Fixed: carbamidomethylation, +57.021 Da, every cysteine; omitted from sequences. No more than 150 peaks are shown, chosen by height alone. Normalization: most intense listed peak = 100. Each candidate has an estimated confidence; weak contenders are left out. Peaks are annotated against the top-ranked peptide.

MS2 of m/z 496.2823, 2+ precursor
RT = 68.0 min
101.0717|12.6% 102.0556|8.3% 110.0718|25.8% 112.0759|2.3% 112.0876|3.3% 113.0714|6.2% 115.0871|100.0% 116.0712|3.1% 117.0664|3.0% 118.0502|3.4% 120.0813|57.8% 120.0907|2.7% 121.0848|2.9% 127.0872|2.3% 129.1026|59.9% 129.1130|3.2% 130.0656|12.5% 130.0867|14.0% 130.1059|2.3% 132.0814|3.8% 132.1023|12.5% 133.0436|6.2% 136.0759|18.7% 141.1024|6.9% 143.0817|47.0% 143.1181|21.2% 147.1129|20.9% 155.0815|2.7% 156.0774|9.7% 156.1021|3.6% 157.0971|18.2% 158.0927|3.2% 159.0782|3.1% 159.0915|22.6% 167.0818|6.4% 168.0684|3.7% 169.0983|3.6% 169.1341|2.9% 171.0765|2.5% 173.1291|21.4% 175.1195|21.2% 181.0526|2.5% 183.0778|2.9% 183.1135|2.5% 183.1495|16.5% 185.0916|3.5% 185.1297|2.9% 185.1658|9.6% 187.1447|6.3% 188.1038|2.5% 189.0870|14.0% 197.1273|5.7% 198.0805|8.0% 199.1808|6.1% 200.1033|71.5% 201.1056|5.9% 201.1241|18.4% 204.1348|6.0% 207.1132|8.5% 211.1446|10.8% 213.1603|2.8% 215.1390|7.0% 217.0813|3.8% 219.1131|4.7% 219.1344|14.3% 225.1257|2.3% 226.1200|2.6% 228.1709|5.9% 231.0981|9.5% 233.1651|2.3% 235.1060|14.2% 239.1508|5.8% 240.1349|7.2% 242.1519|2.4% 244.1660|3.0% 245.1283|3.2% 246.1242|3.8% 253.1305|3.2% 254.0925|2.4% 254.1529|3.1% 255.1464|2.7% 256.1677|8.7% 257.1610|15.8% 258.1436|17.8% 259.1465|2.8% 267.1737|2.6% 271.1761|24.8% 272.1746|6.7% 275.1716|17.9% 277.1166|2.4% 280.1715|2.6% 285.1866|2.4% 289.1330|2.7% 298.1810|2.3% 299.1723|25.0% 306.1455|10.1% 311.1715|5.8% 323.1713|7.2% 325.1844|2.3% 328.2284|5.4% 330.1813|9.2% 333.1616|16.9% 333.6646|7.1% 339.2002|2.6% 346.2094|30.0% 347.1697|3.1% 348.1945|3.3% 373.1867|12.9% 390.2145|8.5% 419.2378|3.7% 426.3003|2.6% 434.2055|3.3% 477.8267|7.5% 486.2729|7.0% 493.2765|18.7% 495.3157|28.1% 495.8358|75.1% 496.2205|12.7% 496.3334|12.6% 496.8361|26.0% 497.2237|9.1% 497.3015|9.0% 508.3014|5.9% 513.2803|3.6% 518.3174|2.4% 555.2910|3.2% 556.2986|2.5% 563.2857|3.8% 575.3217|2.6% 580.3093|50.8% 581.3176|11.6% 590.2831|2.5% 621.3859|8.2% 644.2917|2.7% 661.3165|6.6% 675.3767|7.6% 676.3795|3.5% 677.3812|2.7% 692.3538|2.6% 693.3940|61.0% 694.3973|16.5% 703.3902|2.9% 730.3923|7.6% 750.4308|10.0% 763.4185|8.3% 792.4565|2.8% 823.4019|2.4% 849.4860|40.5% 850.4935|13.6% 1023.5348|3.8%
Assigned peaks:
147.1129 → y1
275.1716 → y2
346.2094 → y3
493.2765 → y4
580.3093 → y5
693.3940 → y6
792.4565 → y7
849.4860 → y8
143.0817 → b1
200.1033 → b2
299.1723 → b3
129.1026 → y1-H2O
130.0867 → y1-NH3
257.1610 → y2-H2O
258.1436 → y2-NH3
563.2857 → y5-NH3
675.3767 → y6-H2O
115.0871 → a1
271.1761 → a3
157.0971 → int GV
173.1291 → int IS-CO
183.1135 → int IS-H2O
185.1658 → int VI-CO
201.1241 → int IS
207.1132 → int SF-CO
213.1603 → int VI
219.1131 → int FA
235.1060 → int SF
306.1455 → int SFA
330.1813 → int ISF-H2O
347.1697 → int FAQ
348.1945 → int ISF
434.2055 → int SFAQ
101.0717 → imm. Q
120.0813 → imm. F
121.0848 → imm. F 13C
201.1056 → b2 13C
259.1465 → y2-NH3 13C
581.3176 → y5 13C
676.3795 → y6-H2O 13C
677.3812 → y6-H2O 13C2
694.3973 → y6 13C
850.4935 → y8 13C
Leading candidate: [+43.0058]-VGVISFAQK (0.99)
PTMs: carbamylation on the N-terminus
Molecular formula: C45H74N12O13
Calculated monoisotopic mass: 990.5498 Da
Share of listed intensity explained: 53%
Measured neutral mass: 990.550 Da

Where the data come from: The analysed material came from Homo sapiens. Sample conditions: material: liver tissue; method: LC-MS/MS, Q Exactive HF. enzyme=trypsin. Which fragmentation method? HCD.